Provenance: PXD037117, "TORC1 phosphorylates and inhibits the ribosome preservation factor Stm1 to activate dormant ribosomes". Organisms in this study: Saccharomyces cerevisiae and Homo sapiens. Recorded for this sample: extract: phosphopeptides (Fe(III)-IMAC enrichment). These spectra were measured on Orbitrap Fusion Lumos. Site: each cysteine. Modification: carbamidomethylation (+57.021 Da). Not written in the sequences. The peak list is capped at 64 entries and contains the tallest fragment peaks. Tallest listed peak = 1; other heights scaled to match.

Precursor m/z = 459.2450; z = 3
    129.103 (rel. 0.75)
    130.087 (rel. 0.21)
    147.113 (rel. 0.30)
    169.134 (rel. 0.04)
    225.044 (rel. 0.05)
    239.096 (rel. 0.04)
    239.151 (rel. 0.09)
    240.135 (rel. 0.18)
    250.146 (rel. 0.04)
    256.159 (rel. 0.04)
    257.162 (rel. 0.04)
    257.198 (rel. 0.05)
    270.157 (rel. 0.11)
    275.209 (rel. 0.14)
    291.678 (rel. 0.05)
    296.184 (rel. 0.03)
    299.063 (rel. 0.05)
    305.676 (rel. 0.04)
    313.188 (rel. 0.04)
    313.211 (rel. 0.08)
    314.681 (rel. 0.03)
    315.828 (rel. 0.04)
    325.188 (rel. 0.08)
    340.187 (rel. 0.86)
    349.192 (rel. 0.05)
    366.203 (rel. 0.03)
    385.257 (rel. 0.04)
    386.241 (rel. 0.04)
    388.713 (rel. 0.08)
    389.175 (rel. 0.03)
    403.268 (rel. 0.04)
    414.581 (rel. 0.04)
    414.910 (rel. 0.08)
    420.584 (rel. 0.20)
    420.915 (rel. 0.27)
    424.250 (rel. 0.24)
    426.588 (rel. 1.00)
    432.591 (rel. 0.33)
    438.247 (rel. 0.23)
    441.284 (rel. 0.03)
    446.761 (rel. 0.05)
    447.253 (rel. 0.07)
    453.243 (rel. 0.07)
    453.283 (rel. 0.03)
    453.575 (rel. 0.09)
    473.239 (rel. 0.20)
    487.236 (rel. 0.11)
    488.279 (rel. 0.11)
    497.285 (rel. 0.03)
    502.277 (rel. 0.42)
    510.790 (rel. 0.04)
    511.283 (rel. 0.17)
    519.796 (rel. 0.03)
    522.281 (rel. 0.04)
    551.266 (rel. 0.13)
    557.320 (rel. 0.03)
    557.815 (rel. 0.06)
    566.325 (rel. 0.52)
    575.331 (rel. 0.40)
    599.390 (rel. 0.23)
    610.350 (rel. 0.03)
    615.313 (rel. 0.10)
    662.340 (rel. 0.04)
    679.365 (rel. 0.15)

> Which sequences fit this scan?
1. RRPEAS[Phospho]PVQKK [confident]

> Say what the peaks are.
- 129.10: y1-18
- 130.09: y1-17
- 147.11: y1
- 257.16: internal QK
- 257.20: y2-18
- 270.16: b4^2
- 275.21: y2
- 296.18: b2-17
- 305.68: b5^2
- 313.21: b2
- 325.19: internal PVQ
- 340.19: b6-98^2
- 385.26: y3-18
- 386.24: y3-17
- 388.71: b7-98^2
- 389.18: b6^2
- 403.27: y3
- 426.59: p-98^3
- 438.25: b8-98^2
- 453.24: p-18^3
- 453.28: internal PVQK
- 453.58: p-17^3
- 487.24: b8^2
- 502.28: b9-98^2
- 522.28: b4-17
- 551.27: b9^2
- 566.33: b10-98^2
- 599.39: y5
- 610.35: b5
- 615.31: b10^2
- 679.37: b6-98